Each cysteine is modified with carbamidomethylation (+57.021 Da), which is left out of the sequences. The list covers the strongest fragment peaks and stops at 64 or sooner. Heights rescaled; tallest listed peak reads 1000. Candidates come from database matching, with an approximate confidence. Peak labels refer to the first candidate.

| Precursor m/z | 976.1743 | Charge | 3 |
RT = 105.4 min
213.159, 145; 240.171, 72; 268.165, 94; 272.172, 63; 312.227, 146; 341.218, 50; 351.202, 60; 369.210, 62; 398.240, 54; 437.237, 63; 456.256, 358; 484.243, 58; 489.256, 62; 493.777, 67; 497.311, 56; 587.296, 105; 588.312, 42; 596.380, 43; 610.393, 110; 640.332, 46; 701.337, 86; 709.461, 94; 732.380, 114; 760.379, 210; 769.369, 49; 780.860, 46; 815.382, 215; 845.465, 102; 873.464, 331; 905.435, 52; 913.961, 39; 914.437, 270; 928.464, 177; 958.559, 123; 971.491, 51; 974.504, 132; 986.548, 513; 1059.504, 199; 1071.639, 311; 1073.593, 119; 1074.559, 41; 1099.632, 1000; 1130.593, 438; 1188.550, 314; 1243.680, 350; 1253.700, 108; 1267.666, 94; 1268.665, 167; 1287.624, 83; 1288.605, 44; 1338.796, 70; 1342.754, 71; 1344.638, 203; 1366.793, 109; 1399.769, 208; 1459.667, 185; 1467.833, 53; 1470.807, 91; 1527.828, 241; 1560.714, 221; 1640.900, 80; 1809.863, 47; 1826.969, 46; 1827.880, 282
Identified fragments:
272.17  y2 +PR
456.26  y4 +PS
587.30  y5 +M
701.34  y6 +N
815.38  y7 +N
928.46  y8 +L
1059.50  y9 +M
1188.55  y10 +E
1287.62  y11 +V
1344.64  y12 +G
1459.67  y13 +N(+0.98)
1560.71  y14 +T
780.86  y14^2
1827.88  y17 +PGI
914.44  y17^2
760.38  b6
873.46  b7 +L
437.24  b7^2
986.55  b8 +I
493.78  b8^2
1099.63  b9 +I
1253.70  b11 +PG
1366.79  b12 +I
1467.83  b13 +T
1809.86  y17-H2O
905.44  y17-H2O^2
732.38  a6
845.47  a7
958.56  a8
1071.64  a9
1338.80  a12
268.17  int. IPG
369.21  int. PGIT
484.24  int. PGITN(+0.98)
Rank 1: RVPFMELIIPGITN(+0.98)GVEMLNNMPSPR
Confidence: near certain
Mods: deamidation on N14
Theoretical neutral mass: 2925.4915 Da
Error: +3.3 ppm
Explained intensity: 66%
Backbone bonds with an ion: 17 of 25
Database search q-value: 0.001
Protein's organism: Mus musculus
Neutral mass: 2925.501 Da
Order not shown by the fragments: R1-E6, P10-G11, P23-S24, P25-R26

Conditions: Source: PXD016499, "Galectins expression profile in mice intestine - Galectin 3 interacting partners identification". Sample organism: Mus musculus. Sample details: strain: C57BL/6; material: jejunum enterocytes. The digesting enzyme was trypsin. For these spectra the fragmentation method was HCD.